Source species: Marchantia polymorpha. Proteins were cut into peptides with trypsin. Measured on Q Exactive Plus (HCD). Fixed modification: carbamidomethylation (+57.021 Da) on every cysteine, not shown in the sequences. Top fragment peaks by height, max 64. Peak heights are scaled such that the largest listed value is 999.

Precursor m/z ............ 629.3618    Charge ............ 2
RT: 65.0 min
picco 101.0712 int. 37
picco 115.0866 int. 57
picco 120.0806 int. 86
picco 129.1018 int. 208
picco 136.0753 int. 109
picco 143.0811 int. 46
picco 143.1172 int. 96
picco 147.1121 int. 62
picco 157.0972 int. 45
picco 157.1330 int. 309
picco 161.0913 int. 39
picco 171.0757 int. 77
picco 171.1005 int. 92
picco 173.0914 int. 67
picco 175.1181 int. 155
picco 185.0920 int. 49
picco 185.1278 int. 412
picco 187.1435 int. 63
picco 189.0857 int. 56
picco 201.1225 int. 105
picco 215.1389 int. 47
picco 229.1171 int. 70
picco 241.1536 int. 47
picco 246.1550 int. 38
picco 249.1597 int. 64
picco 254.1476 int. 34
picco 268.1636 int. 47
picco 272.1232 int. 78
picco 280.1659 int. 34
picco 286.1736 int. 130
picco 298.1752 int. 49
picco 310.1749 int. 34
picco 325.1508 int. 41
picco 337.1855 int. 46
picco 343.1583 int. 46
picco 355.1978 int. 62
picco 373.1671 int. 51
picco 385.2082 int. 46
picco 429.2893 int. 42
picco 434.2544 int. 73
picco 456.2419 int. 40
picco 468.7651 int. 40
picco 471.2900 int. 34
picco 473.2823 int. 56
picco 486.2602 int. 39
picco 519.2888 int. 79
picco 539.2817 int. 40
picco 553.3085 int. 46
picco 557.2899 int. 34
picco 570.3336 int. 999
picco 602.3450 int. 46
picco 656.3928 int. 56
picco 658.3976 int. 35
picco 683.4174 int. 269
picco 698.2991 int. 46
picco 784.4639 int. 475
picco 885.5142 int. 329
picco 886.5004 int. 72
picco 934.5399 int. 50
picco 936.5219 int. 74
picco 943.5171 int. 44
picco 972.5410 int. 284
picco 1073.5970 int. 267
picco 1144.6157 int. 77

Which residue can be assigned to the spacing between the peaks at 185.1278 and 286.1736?
Observed 101.0458, residue mass 101.0477, matched to threonine (T).

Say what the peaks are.
157.1330 is a2 | 161.0913 is int TS-CO | 171.0757 is int TS-H2O | 173.0914 is int AT | 175.1181 is y1 | 185.1278 is b2 | 187.1435 is int TL-CO | 189.0857 is int TS | 215.1389 is int TL | 246.1550 is y2 | 268.1636 is b3-H2O | 286.1736 is b3 | 355.1978 is b4-H2O | 434.2544 is y8-H2O 2+ | 456.2419 is b5-H2O | 473.2823 is y4 | 553.3085 is y5-NH3 | 557.2899 is b6-H2O | 570.3336 is y5 | 683.4174 is y6 | 784.4639 is y7 | 885.5142 is y8 | 972.5410 is y9 | 1073.5970 is y10 | 1144.6157 is y11

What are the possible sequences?
#1 LATSTTLPNLAR (high, 99%)